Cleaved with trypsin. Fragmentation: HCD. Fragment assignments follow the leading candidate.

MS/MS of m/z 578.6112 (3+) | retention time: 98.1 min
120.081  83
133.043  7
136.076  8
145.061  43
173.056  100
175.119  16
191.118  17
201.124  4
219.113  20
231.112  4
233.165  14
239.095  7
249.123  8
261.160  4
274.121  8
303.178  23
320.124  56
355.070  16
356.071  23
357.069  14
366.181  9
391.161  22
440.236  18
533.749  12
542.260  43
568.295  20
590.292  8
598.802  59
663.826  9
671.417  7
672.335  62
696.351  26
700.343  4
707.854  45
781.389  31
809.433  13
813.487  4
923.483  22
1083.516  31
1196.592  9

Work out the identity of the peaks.
  175.119 y1
  303.178 y2
  440.236 y3
  568.295 y4
  696.351 y5
  809.433 y6
  923.483 y7
  1083.516 y8
  542.260 y8++
  1196.592 y9
  598.802 y9++
  672.335 y10++
  707.854 y11++
  781.389 y12++
  173.056 b1
  320.124 b2
  391.161 b3
  533.749 y8-NH3++
  590.292 y9-NH3++
  663.826 y10-NH3++
  145.061 a1
  191.118 int FA-CO
  219.113 int FA
  233.165 int FL-CO
  261.160 int FL
  274.121 int LC[Carbamidomethyl]
  366.181 int FAF
  120.081 immonium F
  133.043 immonium C(cam)

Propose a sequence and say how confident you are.
[Carbamyl]-EFAFLC[Carbamidomethyl]NLQQHQR
Confidence in the match: secure, 99%

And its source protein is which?
PR domain zinc finger protein 2 (PRDM2, Q13029), residues 1199 to 1211.

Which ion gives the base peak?
mz=173.056; ion=b1; description=the first residue (E), charge 1+

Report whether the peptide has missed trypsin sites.
Missed sites: 0.